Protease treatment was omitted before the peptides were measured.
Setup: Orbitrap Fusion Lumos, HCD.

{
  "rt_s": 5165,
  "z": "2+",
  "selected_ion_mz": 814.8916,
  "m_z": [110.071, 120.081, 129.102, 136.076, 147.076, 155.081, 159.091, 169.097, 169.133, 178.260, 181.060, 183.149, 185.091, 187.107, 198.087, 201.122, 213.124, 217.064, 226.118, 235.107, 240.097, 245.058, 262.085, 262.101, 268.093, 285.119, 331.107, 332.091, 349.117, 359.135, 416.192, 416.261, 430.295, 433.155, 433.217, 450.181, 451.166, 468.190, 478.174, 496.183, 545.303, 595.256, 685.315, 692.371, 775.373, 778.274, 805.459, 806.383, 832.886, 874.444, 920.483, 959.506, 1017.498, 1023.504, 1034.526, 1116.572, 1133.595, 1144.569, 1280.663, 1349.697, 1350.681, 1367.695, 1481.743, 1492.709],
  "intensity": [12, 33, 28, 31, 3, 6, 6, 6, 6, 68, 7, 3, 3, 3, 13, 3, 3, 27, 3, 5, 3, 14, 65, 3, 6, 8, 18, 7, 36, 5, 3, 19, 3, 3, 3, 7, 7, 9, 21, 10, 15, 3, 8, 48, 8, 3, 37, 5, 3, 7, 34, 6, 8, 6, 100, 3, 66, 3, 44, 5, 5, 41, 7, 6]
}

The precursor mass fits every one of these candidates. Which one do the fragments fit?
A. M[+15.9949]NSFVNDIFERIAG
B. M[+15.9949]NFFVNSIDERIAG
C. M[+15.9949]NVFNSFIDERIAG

Option: A; peptide: M[+15.9949]NSFVNDIFERIAG. The b and y ions that match come to 16 for A, 7 for B and 8 for C.

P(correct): 0.99
Explained peaks: 147.076 y2 +AG; 416.261 y4 +RI; 545.303 y5 +E; 692.371 y6 +F; 805.459 y7 +I; 920.483 y8 +D; 1034.526 y9 +N; 1133.595 y10 +V; 1280.663 y11 +F; 1367.695 y12 +S; 1481.743 y13 +N; 262.085 b2 +M[+15.9949]N; 349.117 b3 +S; 496.183 b4 +F; 595.256 b5 +V; 685.315 b11 2+; 1017.498 y9-NH3; 1116.572 y10-NH3; 1349.697 y12-H2O; 1350.681 y12-NH3; 198.087 b2-CH4SO; 245.058 b2-NH3; 285.119 b3-CH4SO; 331.107 b3-H2O; 332.091 b3-NH3; 478.174 b4-H2O; 468.190 a4; 806.383 p-NH3 2+; 235.107 SF internal; 433.217 FER internal; 120.081 imm. F